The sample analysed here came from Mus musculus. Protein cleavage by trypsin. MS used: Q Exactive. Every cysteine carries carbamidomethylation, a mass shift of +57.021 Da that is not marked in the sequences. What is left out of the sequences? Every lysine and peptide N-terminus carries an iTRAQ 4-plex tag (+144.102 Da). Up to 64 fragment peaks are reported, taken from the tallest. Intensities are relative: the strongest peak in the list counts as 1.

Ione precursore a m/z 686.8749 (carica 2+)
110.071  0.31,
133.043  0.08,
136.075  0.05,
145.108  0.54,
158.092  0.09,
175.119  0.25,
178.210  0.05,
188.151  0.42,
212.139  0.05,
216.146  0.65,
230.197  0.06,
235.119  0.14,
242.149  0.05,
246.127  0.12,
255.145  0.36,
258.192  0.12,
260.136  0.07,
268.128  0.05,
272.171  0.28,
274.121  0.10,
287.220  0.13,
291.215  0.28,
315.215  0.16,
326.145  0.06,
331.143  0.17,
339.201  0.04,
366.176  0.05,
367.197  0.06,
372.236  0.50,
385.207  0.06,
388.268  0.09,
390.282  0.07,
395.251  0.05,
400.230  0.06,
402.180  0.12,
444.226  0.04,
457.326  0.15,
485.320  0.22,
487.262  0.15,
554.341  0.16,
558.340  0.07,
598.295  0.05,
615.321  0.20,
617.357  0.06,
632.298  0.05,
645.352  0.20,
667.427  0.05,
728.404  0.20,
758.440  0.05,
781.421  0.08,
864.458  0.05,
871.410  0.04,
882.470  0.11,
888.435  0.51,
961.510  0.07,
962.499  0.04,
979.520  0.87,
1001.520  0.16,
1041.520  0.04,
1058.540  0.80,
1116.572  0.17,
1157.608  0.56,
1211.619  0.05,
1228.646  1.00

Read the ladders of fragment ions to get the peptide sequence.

Since the precursor at m/z 686.8749 has charge 2+, its neutral mass is 1371.735 Da.

y ions, from the C-terminus, starting at water plus a proton (19.018):
y1 175.119: +156.101 = R
y2 272.171: +97.052 = P
y3 400.230: +128.059 = Q
y4 487.262: +87.032 = S
y5 615.321: +128.059 = Q
y6 728.404: +113.083 = L/I
y7 888.435: +160.031 = C(+57.02)
y8 1001.520: +113.085 = L/I
y9 1058.540: +57.020 = G
y10 1157.608: +99.068 = V
Gap from the last y ion to MH+: 215.13 = A with the terminal +144.10

From the N-terminus, the b series, with one proton (1.007) as its origin:
b1 216.146: +215.139 = A with the terminal +144.10
b2 315.215: +99.069 = V
b3 372.236: +57.021 = G
b4 485.320: +113.084 = L/I
b5 645.352: +160.032 = C(+57.02)
b6 758.440: +113.088 = L/I

Answer: the peptide is AVGLCIQSQPR, with calculated mass 1371.741 Da. These steps cannot tell L from I.

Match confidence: confident
Identified fragments:
imm. C(cam): 133.043
cleaved tag: 145.108
y1-17: 158.092
y1: 175.119
a1: 188.151
b1: 216.146
int. IQ: 242.149
int. LC-28: 246.127
y2-17: 255.145
y2: 272.171
int. LC: 274.121
a2: 287.220
b2: 315.215
int. GLC: 331.143
b3: 372.236
y3: 400.230
int. CIQ: 402.180
int. GLCI: 444.226
a4: 457.326
b4: 485.320
y4: 487.262
y5-17: 598.295
y5: 615.321
a5: 617.357
b5: 645.352
y6: 728.404
b6: 758.440
y7-17: 871.410
y7: 888.435
y8: 1001.520
y9-17: 1041.520
y9: 1058.540
y10: 1157.608